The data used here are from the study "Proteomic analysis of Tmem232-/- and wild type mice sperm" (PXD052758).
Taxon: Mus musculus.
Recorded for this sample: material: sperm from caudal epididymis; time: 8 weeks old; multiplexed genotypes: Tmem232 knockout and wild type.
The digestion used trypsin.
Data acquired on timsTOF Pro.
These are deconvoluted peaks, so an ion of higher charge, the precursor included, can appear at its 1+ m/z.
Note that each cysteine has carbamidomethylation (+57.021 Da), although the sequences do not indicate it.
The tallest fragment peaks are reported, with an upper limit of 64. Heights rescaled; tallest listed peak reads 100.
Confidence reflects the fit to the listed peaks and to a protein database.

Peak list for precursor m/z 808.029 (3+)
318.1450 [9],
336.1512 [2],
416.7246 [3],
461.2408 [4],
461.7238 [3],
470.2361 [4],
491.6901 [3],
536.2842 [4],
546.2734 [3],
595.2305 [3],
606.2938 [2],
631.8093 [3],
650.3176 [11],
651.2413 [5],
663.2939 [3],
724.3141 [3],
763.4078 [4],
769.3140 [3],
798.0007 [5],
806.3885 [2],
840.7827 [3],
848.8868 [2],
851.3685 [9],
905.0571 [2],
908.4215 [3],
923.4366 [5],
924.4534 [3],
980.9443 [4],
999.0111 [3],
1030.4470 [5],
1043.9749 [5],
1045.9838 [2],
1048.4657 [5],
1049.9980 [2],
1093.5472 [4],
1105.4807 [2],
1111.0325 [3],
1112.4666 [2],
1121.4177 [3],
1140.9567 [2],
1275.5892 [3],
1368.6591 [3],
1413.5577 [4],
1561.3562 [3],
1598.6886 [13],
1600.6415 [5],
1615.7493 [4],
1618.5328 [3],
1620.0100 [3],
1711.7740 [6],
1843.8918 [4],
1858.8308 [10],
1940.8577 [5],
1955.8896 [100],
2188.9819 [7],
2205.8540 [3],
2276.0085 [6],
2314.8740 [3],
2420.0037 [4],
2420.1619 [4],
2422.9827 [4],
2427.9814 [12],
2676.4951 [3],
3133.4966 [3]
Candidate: FSTMPFIYCNINEVCHYAR - 90%
Calculated mass: 2421.0704 Da
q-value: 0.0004
Protein match: Type IV collagen alpha 6 chain (Col4a6, Q9ESQ1)
Organism: Mus musculus
Residues the ladder does not order: F1-T3, Y8-C9, N10-I11, N12-C15, H16-R19
Assigned peaks: [(318.1450, "b3-H2O"), (336.1512, "b3"), (546.2734, "y4"), (806.3885, "b7-H2O"), (1030.4470, "y8-H2O"), (1043.9749, "y16(2+)"), (1048.4657, "y8"), (1275.5892, "y10"), (1598.6886, "y12"), (1711.7740, "y13"), (1858.8308, "y14"), (1955.8896, "y15")]